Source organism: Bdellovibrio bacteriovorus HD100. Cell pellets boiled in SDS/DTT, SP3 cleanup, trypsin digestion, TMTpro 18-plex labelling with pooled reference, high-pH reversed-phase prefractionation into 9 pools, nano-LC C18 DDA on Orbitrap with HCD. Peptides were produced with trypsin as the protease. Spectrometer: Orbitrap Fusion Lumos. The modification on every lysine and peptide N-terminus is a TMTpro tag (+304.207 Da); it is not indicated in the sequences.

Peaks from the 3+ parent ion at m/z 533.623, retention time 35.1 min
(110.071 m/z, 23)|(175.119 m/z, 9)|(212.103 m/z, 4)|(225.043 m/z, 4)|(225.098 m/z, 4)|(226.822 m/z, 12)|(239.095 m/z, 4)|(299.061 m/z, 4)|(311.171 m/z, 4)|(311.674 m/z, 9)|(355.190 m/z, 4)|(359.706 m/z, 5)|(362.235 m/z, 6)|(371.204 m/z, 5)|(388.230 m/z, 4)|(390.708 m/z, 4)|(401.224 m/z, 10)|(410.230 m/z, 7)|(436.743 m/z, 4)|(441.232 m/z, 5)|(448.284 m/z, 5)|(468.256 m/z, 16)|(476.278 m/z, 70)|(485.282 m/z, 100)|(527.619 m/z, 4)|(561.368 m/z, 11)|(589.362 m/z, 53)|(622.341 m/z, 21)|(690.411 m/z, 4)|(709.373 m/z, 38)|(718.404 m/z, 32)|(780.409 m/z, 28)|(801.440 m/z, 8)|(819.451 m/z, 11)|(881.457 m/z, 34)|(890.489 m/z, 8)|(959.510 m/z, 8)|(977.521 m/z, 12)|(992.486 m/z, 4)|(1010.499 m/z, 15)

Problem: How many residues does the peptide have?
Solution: Residue count: 12.

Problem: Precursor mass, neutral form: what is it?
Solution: The m/z less the proton mass (1.00728), all multiplied by 3, is 1597.847 Da.

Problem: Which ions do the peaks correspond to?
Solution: 175.12 is y1 +R; 388.23 is y3 +NV; 485.28 is y4 +P; 622.34 is y5 +H; 311.67 is y5++; 709.37 is y6 +S; 355.19 is y6++; 780.41 is y7 +A; 390.71 is y7++; 881.46 is y8 +T; 441.23 is y8++; 1010.50 is y9 +E; 362.24 is b1 +G; 476.28 is b2 +N; 589.36 is b3 +L; 718.40 is b4 +E; 819.45 is b5 +T; 890.49 is b6 +A; 977.52 is b7 +S; 371.20 is y3-NH3; 468.26 is y4-NH3; 992.49 is y9-H2O; 801.44 is b5-H2O; 959.51 is b7-H2O; 448.28 is a2; 561.37 is a3; 690.41 is a4; 527.62 is p-H2O+++; 212.10 is int(PN); 225.10 is int(SH); 311.17 is int(PNV); 110.07 is immonium H

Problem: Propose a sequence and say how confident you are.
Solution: {"GNLETASHPNVR": 0.99}

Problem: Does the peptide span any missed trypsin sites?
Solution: No missed cleavages.

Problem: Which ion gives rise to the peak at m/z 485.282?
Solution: mz=485.282; ion=y4; description=the last 4 residues (PNVR), charge 1+